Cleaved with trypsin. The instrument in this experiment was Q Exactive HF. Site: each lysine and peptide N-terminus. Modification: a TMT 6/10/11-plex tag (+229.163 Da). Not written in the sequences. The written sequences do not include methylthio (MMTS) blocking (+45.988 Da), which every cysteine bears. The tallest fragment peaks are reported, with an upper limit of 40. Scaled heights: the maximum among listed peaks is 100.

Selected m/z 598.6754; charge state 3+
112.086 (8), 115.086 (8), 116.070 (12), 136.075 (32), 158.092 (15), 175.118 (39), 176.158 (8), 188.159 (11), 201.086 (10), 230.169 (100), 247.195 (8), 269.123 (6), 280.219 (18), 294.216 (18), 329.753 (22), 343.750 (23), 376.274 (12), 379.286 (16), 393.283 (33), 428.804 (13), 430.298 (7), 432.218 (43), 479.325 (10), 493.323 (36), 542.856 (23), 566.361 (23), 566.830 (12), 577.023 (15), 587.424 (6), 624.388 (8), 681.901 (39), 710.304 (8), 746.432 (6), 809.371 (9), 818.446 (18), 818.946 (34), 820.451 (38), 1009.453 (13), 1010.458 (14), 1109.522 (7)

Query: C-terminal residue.
Arginine (R)

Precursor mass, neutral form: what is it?
Take the m/z, subtract 1.00728, multiply what remains by 3, and you get 1793.004 Da.

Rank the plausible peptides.
KVVAEVYDQER
How sure: 0.99
Close rivals: none in contention

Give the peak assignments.
Imm-R-NH3	112.086
Imm-Y	136.075
y(1)-NH3	158.092
y(1)	175.118
AE internal	201.086
intact tag	230.169
b(1)(2+)	294.216
b(2)(2+)	343.750
b(3)(2+)	393.283
b(4)(2+)	428.804
y(3)	432.218
b(5)(2+)	493.323
b(6)(2+)	542.856
b(1)	587.424
b(7)(2+)	624.388
b(8)(2+)	681.901
y(5)	710.304
y(6)	809.371
y(8)	1009.453
y(8) M+1	1010.458

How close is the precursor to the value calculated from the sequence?
The calculated m/z comes out at 598.6769, for an error of -2.5 ppm.

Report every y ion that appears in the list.
y1, y3, y5, y6 and y8.

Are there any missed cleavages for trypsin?
The chain stayed uncut after K1, which makes 1.

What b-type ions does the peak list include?
b1, b2, b3, b4, b5, b6, b7 and b8.